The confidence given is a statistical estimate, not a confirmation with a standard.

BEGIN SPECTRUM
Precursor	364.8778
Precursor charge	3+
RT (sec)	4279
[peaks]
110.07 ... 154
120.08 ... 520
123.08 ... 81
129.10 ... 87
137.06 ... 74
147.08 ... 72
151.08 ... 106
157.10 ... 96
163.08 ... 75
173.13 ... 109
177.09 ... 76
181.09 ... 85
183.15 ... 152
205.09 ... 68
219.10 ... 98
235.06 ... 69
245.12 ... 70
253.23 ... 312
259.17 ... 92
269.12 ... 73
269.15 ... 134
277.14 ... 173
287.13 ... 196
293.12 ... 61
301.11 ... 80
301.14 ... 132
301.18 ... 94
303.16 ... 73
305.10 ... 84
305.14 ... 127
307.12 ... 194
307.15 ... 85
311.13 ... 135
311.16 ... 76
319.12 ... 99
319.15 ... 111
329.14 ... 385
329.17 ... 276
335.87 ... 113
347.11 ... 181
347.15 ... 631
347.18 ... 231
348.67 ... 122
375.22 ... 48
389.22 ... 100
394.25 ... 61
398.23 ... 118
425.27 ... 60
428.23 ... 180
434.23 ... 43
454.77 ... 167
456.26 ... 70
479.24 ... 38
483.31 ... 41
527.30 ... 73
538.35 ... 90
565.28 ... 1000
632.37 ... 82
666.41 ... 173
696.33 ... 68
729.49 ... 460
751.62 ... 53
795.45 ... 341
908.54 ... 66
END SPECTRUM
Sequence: SPLEQLRHL, very likely
Modifications: none | Theoretical neutral mass: 1091.6087 Da | Precursor error: +2.6 ppm | Matched intensity: 15% | Bonds covered: 6 of 8 | Species: Homo sapiens | Stretches of unproven order: R7-L9
Interpreted peaks:
- 425.27: y3
- 538.35: y4
- 666.41: y5
- 795.45: y6
- 398.23: y6^2
- 908.54: y7
- 454.77: y7^2
- 335.87: y8^3
- 389.22: y6-18^2
- 157.10: a2
- 110.07: Imm-H

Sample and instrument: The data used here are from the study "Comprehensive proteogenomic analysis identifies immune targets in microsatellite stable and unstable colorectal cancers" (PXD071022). This sample is of Homo sapiens origin. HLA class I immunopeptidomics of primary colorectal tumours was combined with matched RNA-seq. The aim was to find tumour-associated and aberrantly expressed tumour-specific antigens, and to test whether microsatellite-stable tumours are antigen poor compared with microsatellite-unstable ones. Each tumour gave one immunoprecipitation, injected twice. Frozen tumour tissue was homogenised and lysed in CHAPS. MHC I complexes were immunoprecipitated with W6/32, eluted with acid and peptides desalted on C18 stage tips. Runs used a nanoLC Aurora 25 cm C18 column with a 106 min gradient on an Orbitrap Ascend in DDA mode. Sample conditions: material: primary tumor tissue (colon); clinical group: colorectal adenocarcinoma; extract: HLA class I peptides (W6/32 immunoprecipitation). No protease was added before measurement. The instrument in this experiment was Orbitrap Ascend.